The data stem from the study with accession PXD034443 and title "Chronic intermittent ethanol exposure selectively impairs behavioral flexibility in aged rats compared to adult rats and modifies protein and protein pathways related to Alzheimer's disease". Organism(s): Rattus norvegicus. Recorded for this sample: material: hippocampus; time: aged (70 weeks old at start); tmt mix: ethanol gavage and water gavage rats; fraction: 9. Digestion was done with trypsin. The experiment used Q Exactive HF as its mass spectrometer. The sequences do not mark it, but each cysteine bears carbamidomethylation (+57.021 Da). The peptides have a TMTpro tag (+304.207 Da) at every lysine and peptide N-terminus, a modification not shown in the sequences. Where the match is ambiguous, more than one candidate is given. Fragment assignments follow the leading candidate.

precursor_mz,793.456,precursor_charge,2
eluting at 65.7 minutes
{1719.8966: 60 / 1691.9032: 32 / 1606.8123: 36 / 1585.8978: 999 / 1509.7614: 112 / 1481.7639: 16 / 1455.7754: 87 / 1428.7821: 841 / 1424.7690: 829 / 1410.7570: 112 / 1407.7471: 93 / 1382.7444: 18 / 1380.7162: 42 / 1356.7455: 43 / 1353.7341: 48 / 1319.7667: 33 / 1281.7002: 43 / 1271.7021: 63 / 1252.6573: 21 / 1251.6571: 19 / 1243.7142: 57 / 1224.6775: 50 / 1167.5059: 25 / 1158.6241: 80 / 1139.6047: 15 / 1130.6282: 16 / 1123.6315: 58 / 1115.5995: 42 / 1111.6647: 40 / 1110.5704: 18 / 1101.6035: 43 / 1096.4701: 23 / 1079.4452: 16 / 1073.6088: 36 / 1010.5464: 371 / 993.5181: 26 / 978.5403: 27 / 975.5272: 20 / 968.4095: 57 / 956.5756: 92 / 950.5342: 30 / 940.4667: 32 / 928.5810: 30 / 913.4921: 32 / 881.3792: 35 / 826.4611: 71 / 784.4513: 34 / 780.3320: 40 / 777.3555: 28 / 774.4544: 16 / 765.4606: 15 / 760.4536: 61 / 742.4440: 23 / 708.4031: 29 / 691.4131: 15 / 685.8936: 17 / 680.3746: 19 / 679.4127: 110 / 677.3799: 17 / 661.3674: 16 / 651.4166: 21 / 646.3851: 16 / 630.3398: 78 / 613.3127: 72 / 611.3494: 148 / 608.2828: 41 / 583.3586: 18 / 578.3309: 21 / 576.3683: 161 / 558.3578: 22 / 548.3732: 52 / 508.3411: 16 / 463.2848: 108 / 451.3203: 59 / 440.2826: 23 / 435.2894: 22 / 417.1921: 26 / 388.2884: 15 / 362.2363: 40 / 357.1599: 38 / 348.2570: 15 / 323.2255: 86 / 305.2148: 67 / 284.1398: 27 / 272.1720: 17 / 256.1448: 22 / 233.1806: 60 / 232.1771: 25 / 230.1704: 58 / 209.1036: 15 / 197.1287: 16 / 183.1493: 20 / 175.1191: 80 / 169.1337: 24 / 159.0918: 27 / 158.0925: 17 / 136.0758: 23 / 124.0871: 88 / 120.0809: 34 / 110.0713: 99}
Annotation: 175.1191 = y1 | 630.3398 = y5 | 826.4611 = y7 | 913.4921 = y8 | 1010.5464 = y9 | 1123.6315 = y10 | 1224.6775 = y11 | 362.2363 = b1 | 463.2848 = b2 | 576.3683 = b3 | 760.4536 = b5 | 956.5756 = b7 | 158.0925 = y1-NH3 | 417.1921 = y3-NH3 | 613.3127 = y5-NH3 | 993.5181 = y9-NH3 | 558.3578 = b3-H2O | 742.4440 = b5-H2O | 435.2894 = a2 | 548.3732 = a3 | 928.5810 = a7 | 784.4513 = precursor-H2O²⁺ | 1585.8978 = precursor | 357.1599 = int. PVC | 305.2148 = intact tag
Peptide matches: {"GTLPSPVPVCVR": "99%"}
Modifications: only the fixed ones; Formula: C64[13C]7H121N17[15N]2O19S; Calculated mass: 1584.8982 Da; Explained intensity: 37%; Bonds covered: 7 of 11; Neutral mass: 1584.897 Da; Order not shown by the fragments: P6-V7, P8-V11